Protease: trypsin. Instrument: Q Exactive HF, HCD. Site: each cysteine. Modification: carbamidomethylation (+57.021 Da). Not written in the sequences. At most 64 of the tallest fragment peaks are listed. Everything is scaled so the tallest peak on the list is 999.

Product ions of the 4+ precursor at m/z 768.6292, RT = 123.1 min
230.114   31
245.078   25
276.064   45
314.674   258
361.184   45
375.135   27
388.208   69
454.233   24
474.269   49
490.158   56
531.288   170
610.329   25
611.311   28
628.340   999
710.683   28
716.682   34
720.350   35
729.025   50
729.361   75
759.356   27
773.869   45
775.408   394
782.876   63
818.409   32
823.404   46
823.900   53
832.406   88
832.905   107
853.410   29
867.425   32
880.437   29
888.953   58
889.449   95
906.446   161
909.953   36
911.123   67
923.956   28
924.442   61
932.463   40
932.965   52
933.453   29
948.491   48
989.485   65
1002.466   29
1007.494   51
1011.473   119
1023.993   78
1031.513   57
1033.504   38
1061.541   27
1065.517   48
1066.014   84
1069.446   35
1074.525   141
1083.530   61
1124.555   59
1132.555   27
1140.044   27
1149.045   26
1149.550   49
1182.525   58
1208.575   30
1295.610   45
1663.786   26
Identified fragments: 276.064: b2, 314.674: y6++, 361.184: y3, 375.135: b3, 388.208: y7++, 454.233: int. PGIAD, 474.269: y4, 490.158: b4, 531.288: y5, 610.329: y6-H2O, 611.311: y6-NH3, 628.340: y6, 759.356: b6, 773.869: b13-H2O++, 775.408: y7, 782.876: b13++, 823.404: b14-H2O++, 823.900: b14-NH3++, 832.406: b14++, 832.905: b14++ isotope, 853.410: y17-NH3++, 880.437: b15-NH3++, 888.953: b15++, 889.449: b15++ isotope, 906.446: y8, 923.956: b16-NH3++, 932.463: b16++, 932.965: b16++ isotope, 989.485: b18++, 1002.466: b8, 1007.494: y9, 1023.993: b19-H2O++, 1074.525: b20-H2O++, 1083.530: b20++, 1140.044: b21-H2O++, 1149.045: b21++, 1149.550: b21++ isotope, 1208.575: y12, 1295.610: y13, 1663.786: b14
Suggested sequence: CDVDIRKDLYANTVLSGGSTMFPGIADR
Estimated confidence: secure, 99%
Elemental formula: C131H211N37O44S2
Intensity explained: 77%
Bond coverage: 17 of 27
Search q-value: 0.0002
Observed mass: 3070.488 Da
Stretches of unproven order: C1-D2, I5-R6, K7-D8, L9-T13, A26-R28